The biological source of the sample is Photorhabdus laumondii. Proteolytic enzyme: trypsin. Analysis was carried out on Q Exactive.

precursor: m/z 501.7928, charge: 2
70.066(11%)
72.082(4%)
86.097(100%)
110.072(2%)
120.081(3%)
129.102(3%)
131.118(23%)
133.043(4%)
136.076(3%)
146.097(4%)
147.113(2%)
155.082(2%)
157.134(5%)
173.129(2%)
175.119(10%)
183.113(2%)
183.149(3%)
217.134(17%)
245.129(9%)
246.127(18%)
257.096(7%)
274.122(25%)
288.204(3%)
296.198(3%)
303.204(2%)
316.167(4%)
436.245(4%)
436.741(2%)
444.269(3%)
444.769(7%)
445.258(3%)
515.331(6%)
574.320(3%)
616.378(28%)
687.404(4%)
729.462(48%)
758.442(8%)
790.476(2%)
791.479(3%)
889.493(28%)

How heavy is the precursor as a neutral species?
1001.571 Da, which is the difference m/z − 1.00728 multiplied by 2.

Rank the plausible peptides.
1) IC[+57.0215]LTNILR (confidence 99%)

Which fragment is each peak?
  86.097 L/I immonium
  729.462 y6
  616.378 y5
  889.493 y7
  274.122 b2
  246.127 a2
  175.119 y1
  515.331 y4
  133.043 C(cam) immonium
  436.245 y7-18^2
  288.204 y2
  436.741 y7-17^2

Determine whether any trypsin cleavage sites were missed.
No.

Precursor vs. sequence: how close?
The mass error is +1.9 ppm, as the calculated m/z is 501.7919.

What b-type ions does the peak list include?
b2.

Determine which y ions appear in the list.
y1, y2, y4, y5, y6 and y7.